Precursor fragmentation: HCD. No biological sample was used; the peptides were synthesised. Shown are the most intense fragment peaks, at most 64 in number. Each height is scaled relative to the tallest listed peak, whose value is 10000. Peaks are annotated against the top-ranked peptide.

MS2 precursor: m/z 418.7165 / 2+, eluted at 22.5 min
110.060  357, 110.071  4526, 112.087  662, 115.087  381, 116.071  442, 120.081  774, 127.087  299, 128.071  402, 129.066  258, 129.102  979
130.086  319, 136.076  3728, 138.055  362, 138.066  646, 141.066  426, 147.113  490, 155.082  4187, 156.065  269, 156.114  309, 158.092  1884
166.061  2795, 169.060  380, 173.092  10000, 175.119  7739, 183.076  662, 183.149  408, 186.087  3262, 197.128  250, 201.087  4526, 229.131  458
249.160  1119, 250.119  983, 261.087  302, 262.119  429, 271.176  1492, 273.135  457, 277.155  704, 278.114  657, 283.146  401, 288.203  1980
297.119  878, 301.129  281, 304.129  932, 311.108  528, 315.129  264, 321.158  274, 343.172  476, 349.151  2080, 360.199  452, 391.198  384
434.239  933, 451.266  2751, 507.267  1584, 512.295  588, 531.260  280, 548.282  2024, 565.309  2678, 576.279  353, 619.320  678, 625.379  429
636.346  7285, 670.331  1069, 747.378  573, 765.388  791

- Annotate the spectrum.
  175.119 is y1+; 288.203 is y2+; 451.266 is y3+; 565.309 is y4+; 636.346 is y5+; 765.388 is y6+; 201.087 is b2+; 158.092 is y1-NH3+; 271.176 is y2-NH3+; 434.239 is y3-NH3+; 548.282 is y4-NH3+; 619.320 is y5-NH3+; 747.378 is y6-H2O+; 183.076 is b2-H2O+; 173.092 is a2+; 186.087 is int. AN; 249.160 is int. YL-CO; 250.119 is int. NY-CO; 277.155 is int. YL; 278.114 is int. NY; 297.119 is int. EAN-H2O; 315.129 is int. EAN; 349.151 is int. ANY; 391.198 is int. NYL; 112.087 is imm(R-NH3); 136.076 is imm(Y)

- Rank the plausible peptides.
  - AEANYLR | 0.99

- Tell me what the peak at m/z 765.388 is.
  The identity of the m/z 765.388 peak is y6+: the last 6 residues (EANYLR), charge 1+.

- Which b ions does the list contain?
  b2.

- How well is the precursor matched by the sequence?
  Calculation gives m/z 418.7167, hence an error of -0.4 ppm.